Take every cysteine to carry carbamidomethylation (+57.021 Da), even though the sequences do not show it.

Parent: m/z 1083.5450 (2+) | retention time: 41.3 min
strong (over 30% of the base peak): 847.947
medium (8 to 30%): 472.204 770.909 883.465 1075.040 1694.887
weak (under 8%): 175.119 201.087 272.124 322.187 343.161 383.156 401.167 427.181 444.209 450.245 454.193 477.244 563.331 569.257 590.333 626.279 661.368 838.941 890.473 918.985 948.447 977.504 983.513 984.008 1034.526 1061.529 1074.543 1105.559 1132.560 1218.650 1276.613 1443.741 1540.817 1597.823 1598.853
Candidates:
* EAEAAPGPPGALAGSPTELQFR 99%
Error: +0.1 ppm
Share of listed intensity explained: 97%
Residues whose order the peaks leave open: E1-A2, P8-A11, P16-E18
Peak assignments:
175.119 y1
201.087 b2
272.124 internal AEA
322.187 y2
343.161 internal AEAA
383.156 b4-H2O
401.167 b4
444.209 a5
450.245 y3
454.193 b5-H2O
472.204 b5
477.244 internal PGPPGA
563.331 y4
569.257 b6
626.279 b7
770.909 y15 2+
838.941 y17-H2O 2+
847.947 y17 2+
883.465 y18 2+
890.473 y7
918.985 y19 2+
948.447 b11
977.504 y8
983.513 y20 2+
984.008 y20 2+ 13C
1034.526 y9
1061.529 b12
1074.543 p-H2O 2+
1075.040 p-NH3 2+
1105.559 y10
1132.560 b13
1218.650 y11
1276.613 b15
1540.817 y15
1597.823 y16
1694.887 y17

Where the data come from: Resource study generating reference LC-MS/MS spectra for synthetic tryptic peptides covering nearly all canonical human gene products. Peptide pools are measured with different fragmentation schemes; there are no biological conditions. Sample conditions: run type: standard. MS/MS fragmentation: HCD. Material: synthetic peptides.